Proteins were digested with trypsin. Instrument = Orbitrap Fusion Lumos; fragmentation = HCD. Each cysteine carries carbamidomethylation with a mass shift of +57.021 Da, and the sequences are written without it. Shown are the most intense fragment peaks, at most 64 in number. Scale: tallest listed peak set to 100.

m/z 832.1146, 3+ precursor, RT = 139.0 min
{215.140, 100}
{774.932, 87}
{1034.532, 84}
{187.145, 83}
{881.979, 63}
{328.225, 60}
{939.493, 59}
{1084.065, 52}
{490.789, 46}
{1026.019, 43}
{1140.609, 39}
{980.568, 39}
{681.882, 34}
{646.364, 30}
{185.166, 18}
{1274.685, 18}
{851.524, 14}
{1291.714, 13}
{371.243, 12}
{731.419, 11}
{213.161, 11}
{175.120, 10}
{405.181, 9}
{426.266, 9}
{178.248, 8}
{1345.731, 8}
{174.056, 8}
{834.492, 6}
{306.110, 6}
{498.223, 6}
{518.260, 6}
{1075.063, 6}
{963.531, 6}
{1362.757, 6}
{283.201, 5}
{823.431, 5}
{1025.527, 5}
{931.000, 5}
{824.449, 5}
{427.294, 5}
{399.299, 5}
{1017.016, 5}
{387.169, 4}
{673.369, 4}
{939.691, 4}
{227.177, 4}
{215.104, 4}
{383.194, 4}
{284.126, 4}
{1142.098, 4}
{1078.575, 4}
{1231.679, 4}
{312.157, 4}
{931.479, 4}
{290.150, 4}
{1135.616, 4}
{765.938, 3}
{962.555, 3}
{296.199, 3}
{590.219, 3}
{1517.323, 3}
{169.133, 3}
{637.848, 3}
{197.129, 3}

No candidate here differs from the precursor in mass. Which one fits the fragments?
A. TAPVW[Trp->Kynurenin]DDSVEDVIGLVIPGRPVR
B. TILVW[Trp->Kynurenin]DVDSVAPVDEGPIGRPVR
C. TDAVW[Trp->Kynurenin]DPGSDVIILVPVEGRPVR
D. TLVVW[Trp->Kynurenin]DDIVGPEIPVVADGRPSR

Choice B (TILVW[Trp->Kynurenin]DVDSVAPVDEGPIGRPVR). The number of matched b and y ions is 2 for A, 20 for B, 2 for C and 4 for D.

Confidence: 0.90
Ions assigned: 175.12: y1 +R | 371.24: y3 +PV | 851.52: y8 | 426.27: y8²⁺ | 980.57: y9 +E | 490.79: y9²⁺ | 1291.71: y12 +PVD | 646.36: y12²⁺ | 1362.76: y13 +A | 681.88: y13²⁺ | 731.42: y14²⁺ +V | 774.93: y15²⁺ +S | 881.98: y17²⁺ +VD | 939.49: y18²⁺ +D | 1034.53: y19²⁺ +W[Trp->Kynurenin] | 1084.07: y20²⁺ +V | 1140.61: y21²⁺ +L | 215.14: b2 +TI | 328.23: b3 +L | 427.29: b4 +V | 834.49: y8-NH3 | 962.56: y9-H2O | 1078.58: y10-NH3 | 1274.69: y12-NH3 | 637.85: y12-NH3²⁺ | 1345.73: y13-NH3 | 673.37: y13-NH3²⁺ | 1025.53: y19-H2O²⁺ | 1026.02: y19-NH3²⁺ | 1075.06: y20-H2O²⁺ | 197.13: b2-H2O | 187.15: a2 | 399.30: a4 | 185.17: internal-LV-CO | 213.16: internal-LV | 215.10: internal-DV | 227.18: internal-IL | 284.13: internal-EGP | 290.15: internal-VW[Trp->Kynurenin] | 306.11: internal-W[Trp->Kynurenin]D | 312.16: internal-PVD | 383.19: internal-APVD | 405.18: internal-VW[Trp->Kynurenin]D | 498.22: internal-PVDEG | 518.26: internal-LVW[Trp->Kynurenin]D